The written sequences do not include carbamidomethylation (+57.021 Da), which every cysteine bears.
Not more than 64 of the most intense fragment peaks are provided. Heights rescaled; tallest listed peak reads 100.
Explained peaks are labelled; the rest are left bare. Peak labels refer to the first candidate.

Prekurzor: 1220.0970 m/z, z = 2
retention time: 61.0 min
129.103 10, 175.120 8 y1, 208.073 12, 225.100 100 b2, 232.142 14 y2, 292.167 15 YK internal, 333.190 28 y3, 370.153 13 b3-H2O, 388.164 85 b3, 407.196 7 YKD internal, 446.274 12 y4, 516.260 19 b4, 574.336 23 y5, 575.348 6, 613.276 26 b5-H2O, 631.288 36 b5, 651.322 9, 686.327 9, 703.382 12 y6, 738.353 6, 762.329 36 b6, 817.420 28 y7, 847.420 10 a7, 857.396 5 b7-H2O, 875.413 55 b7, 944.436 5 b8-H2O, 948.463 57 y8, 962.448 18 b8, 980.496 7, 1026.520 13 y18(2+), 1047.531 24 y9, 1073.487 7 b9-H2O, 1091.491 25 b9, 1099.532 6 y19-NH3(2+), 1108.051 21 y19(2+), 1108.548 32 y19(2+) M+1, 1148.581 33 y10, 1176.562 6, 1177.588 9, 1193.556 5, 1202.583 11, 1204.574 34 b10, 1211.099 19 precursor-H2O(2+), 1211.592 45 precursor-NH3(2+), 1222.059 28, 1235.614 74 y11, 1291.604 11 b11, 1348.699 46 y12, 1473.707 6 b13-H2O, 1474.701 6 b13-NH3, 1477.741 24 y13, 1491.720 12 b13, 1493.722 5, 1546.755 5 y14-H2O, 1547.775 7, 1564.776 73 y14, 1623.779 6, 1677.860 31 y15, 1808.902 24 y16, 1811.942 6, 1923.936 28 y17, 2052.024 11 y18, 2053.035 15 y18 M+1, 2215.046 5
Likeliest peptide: SHYKDMLSELSTVMNEQITGR - very high, 99%
Error: +9.2 ppm | Share of listed intensity explained: 90% | Observed mass: 2438.179 Da

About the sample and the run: The sample material stems from Homo sapiens. For digestion, trypsin was used. Fragmentation used: HCD.